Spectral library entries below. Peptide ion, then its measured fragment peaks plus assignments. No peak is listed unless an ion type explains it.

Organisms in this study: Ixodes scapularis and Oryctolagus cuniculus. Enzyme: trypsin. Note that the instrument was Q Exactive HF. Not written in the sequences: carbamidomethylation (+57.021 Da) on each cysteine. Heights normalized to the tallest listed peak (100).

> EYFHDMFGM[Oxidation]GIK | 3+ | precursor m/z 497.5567
[104.053, 4] (immonium M)
[110.072, 13] (immonium H)
[120.082, 100] (immonium F)
[129.103, 11] (y1-H2O)
[130.087, 10] (y1-NH3)
[136.077, 15] (immonium Y)
[147.114, 14] (y1)
[253.095, 8] (internal HD)
[265.120, 6] (a2)
[285.137, 11] (internal FH)
[317.220, 12] (y3)
[337.634, 7] (b5-H2O++)
[400.165, 7] (internal FHD)
[400.257, 5] (y4-CH4SO)
[457.280, 32] (y5-CH4SO)
[464.258, 4] (y4)
[494.244, 7] (y9-CH4SO++)
[521.279, 35] (y5)
[526.241, 6] (y9++)
[559.233, 6] (b4-H2O)
[604.350, 16] (y6-CH4SO)
[668.348, 15] (y6)
[674.262, 69] (b5-H2O)
[805.303, 14] (b6-H2O)
[850.418, 6] (y8-CH4SO)
[914.416, 4] (y8)
Match probability: 99%

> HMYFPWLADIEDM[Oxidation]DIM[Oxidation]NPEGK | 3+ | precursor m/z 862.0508
[204.135, 46] (y2)
[269.108, 25] (b2)
[300.157, 27] (internal LAD)
[430.233, 100] (y4)
[432.178, 22] (b3)
[544.276, 39] (y5)
[579.242, 61] (b4)
[583.290, 19] (internal PWLAD)
[627.314, 22] (y6-CH4SO)
[691.310, 44] (y6)
[919.427, 28] (y8)
[975.466, 40] (b7)
[1046.492, 21] (b8)
[1117.488, 10] (b18-H2O++)
[1161.524, 50] (b9)
[1246.530, 20] (y11-CH4SO)
Match probability: 99%